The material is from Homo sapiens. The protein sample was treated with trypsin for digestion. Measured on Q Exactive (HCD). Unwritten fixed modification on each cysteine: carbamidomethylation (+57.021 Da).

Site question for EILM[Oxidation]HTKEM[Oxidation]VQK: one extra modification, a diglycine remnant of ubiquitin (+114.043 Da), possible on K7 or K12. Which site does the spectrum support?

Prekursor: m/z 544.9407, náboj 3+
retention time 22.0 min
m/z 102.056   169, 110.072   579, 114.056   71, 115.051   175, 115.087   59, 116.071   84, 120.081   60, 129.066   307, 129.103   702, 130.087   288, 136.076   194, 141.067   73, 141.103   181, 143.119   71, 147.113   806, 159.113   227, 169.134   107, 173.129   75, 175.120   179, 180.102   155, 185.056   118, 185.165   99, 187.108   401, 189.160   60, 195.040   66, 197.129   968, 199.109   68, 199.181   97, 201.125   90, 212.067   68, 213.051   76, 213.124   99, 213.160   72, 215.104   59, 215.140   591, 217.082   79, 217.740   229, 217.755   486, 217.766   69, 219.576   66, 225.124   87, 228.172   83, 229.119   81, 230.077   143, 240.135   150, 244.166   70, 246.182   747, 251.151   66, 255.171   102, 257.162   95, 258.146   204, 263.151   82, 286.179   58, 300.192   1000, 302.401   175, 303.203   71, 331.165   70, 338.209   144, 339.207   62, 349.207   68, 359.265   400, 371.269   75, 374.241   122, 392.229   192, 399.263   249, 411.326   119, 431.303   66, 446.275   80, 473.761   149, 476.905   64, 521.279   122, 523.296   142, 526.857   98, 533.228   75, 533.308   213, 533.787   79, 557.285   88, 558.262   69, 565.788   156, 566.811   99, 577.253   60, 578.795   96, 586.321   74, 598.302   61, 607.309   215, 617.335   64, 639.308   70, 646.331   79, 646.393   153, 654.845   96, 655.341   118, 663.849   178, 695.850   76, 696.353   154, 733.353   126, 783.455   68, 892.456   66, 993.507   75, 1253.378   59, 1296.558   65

Compatible with y1 at 147.113, y3 at 374.241 and y4 at 521.279: K7. Not compatible: K12. Site assignment: K7 (EILM[Oxidation]HTK[GG]EM[Oxidation]VQK).

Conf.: 99%
Ions assigned: y1 +K at 147.113, y3 +VQ at 374.241, y4 +M[Oxidation] at 521.279, y6 +K[GG]E at 892.456, y7 +T at 993.507, y8++ +H at 565.788, y9++ +M[Oxidation] at 639.308, y10++ +L at 695.850, y1-H2O at 129.103, y1-NH3 at 130.087, y2-H2O at 257.162, y2-NH3 at 258.146, y5-CH4SO at 586.321, y8-CH4SO++ at 533.787, y9-CH4SO++ at 607.309, y10-CH4SO++ at 663.849, b2-H2O at 225.124, b3-H2O at 338.209, a1 at 102.056, a2 at 215.140, H immonium at 110.072